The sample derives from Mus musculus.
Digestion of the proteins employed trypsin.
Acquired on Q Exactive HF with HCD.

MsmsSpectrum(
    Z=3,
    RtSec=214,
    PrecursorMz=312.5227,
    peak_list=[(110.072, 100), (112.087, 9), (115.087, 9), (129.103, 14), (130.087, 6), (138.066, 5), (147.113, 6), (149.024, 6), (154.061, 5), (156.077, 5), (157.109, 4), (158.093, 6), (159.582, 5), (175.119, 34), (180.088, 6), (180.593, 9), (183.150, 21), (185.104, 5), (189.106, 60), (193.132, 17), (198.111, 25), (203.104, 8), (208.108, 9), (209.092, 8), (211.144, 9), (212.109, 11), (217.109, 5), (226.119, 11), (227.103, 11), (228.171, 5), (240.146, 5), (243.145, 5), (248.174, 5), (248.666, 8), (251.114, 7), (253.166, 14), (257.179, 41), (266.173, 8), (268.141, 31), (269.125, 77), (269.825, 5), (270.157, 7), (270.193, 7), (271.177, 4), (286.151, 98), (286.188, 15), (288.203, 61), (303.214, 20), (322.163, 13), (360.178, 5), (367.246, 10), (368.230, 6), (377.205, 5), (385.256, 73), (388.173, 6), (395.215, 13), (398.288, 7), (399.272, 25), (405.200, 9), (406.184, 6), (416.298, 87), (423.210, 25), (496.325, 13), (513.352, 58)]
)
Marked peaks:
110.072 → immonium H
286.151 → b2+
416.298 → y3+
269.125 → b2-NH3+
513.352 → y4+
257.179 → y4++
268.141 → b2-H2O+
423.210 → b3+
399.272 → y3-NH3+
183.150 → int PL-CO
303.214 → y2+
286.188 → y2-NH3+
129.103 → y1-H2O+
395.215 → a3+
496.325 → y4-NH3+
212.109 → b3++
367.246 → int PLR
211.144 → int PL
405.200 → b3-H2O+
112.087 → immonium R-NH3
248.666 → y4-NH3++
203.104 → b3-H2O++
270.193 → int LR
398.288 → y3-H2O+
406.184 → b3-NH3+
147.113 → y1+
130.087 → y1-NH3+
Candidates:
#1 ERHPLRK [high, 99%]
Formula: C40H70N16O10 | Calculated mass: 934.5461 Da | Error: +0.2 ppm | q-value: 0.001 | Source protein: Carbonyl reductase [NADPH] 2 (Cbr2, P08074) | Stretches of unproven order: E1-R2